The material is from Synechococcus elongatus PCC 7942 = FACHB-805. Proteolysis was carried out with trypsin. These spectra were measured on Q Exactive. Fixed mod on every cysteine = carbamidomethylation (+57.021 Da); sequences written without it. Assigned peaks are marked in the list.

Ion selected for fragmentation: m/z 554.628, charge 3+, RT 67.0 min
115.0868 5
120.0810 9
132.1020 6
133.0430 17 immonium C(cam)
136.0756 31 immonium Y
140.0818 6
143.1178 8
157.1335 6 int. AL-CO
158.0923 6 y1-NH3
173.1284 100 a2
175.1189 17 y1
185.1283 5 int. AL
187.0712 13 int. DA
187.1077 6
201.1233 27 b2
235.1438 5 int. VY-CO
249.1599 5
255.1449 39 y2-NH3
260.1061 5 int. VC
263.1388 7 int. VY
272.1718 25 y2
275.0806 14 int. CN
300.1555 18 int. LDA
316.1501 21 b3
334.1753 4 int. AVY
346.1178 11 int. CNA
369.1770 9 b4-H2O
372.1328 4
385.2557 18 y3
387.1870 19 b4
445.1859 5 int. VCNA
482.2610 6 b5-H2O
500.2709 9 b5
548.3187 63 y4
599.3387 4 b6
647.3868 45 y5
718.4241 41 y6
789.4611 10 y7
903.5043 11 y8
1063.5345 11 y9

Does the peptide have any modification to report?
No reportable modification.

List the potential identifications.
{"SLDALVCNAAVYLPR": "99%"}

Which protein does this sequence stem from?
Protochlorophyllide reductase (SEA0022, Q935X4), residues 83 to 97; the same sequence is also encoded elsewhere (other genes: 1).